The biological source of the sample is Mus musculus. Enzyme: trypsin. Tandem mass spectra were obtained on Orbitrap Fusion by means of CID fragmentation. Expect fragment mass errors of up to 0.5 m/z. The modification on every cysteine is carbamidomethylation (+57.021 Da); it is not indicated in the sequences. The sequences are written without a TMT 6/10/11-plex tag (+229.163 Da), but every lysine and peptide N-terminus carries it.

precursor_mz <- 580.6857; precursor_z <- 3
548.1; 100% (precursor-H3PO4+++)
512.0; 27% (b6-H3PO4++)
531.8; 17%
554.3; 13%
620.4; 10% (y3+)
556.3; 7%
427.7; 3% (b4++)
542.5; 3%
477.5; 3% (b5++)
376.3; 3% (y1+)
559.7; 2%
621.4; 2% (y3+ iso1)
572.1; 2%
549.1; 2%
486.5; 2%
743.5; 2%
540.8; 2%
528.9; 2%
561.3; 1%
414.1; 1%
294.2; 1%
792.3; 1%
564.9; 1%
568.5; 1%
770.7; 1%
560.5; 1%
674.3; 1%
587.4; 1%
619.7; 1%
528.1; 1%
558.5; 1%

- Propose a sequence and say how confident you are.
  #1 KPGIVS(ph)PFK (prob. 0.98)

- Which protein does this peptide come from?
  Cerebral cavernous malformations protein 2 homolog (Ccm2, Q8K2Y9), residues 10 to 18.

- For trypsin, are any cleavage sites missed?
  It has none.